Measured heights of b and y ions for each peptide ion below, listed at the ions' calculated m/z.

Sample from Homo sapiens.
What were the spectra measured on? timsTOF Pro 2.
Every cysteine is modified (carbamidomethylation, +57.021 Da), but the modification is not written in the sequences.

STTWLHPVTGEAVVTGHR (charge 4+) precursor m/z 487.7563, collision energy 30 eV
312.178, 290 [y2]
369.199, 317 [y3]
412.208, 35 [b7++]
434.735, 432 [y8++]
470.247, 1000 [y4]
563.304, 235 [y11++]
569.315, 757 [y5]
589.298, 301 [b5]
668.384, 182 [y6]
680.360, 467 [y13++]
726.357, 166 [b6]
739.421, 178 [y7]
868.464, 417 [y8]
922.478, 151 [b8]
925.485, 232 [y9]
1023.526, 216 [b9]
1026.533, 116 [y10]
1222.654, 178 [y12]

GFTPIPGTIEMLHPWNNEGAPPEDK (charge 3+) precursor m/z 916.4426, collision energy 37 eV
306.145, 314 [b3]
403.198, 220 [b4]
516.282, 553 [b5]
585.288, 283 [y5]
677.307, 673 [y12++]
745.837, 132 [y13++]
867.899, 327 [y15++]
884.488, 497 [b9]
1116.523, 1000 [y20++]
1173.065, 415 [y21++]
1221.592, 698 [y22++]

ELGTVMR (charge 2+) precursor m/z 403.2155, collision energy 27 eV
306.159, 190 [y2]
405.228, 151 [y3]
506.276, 144 [y4]
563.297, 1000 [y5]
676.381, 83 [y6]

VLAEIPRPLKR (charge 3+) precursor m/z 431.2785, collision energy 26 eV
213.160, 243 [b2]
284.197, 180 [b3]
383.756, 398 [y6++]
440.298, 223 [y7++]
504.819, 381 [y8++]
513.351, 231 [y4]
540.338, 551 [y9++]
596.880, 1000 [y10++]
669.452, 50 [y5]
766.505, 123 [y6]
876.530, 103 [b8]
879.589, 195 [y7]

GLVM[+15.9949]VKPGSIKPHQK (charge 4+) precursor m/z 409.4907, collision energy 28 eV
275.171, 586 [y2]
412.230, 643 [y3]
496.288, 1000 [y9++]
509.283, 650 [y4]
560.335, 436 [y10++]
637.378, 500 [y5]
750.462, 314 [y6]
894.516, 536 [y8]
991.568, 307 [y9]

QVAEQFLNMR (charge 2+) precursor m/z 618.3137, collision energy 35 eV
299.171, 190 [b3]
306.159, 254 [y2]
420.202, 379 [y3]
428.214, 288 [b4]
533.286, 141 [y4]
680.355, 949 [y5]
703.341, 69 [b6]
808.413, 777 [y6]
816.425, 201 [b7]
930.468, 275 [b8]
937.456, 337 [y7]
1008.493, 1000 [y8]
1107.562, 243 [y9]

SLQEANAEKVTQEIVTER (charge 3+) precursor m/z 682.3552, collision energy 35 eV
175.119, 26 [y1]
329.182, 257 [b3]
405.209, 664 [y3]
458.225, 617 [b4]
504.278, 263 [y4]
529.262, 345 [b5]
586.301, 184 [b11++]
601.841, 392 [y10++]
617.362, 585 [y5]
643.305, 155 [b6]
666.362, 181 [y11++]
701.880, 509 [y12++]
714.342, 263 [b7]
714.852, 199 [b13++]
746.404, 1000 [y6]
758.902, 339 [y13++]
794.420, 459 [y14++]
843.384, 167 [b8]
858.942, 345 [y15++]
874.463, 404 [y7]
922.971, 433 [y16++]
971.479, 240 [b9]
975.511, 196 [y8]
1070.548, 211 [b10]
1074.579, 105 [y9]
1171.595, 58 [b11]
1202.674, 102 [y10]
1331.717, 152 [y11]
1402.754, 249 [y12]

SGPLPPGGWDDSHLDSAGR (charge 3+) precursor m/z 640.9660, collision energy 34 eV
390.210, 283 [y4]
452.250, 332 [b5]
606.325, 234 [b7]
618.321, 317 [y6]
658.287, 498 [y12++]
686.797, 400 [y13++]
735.324, 546 [y14++]
783.850, 1000 [y15++]
957.438, 161 [y9]
1072.465, 254 [y10]

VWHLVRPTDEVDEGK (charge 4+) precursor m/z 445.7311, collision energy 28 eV
333.177, 338 [y3]
423.214, 519 [b3]
448.204, 675 [y4]
495.225, 557 [y9++]
536.298, 207 [b4]
547.272, 312 [y5]
552.801, 481 [b9++]
573.275, 409 [y10++]
617.322, 1000 [b10++]
622.810, 84 [y11++]
679.352, 759 [y12++]
747.881, 447 [y13++]
791.468, 312 [b6]
817.402, 135 [b14++]
892.389, 207 [y8]
989.442, 236 [y9]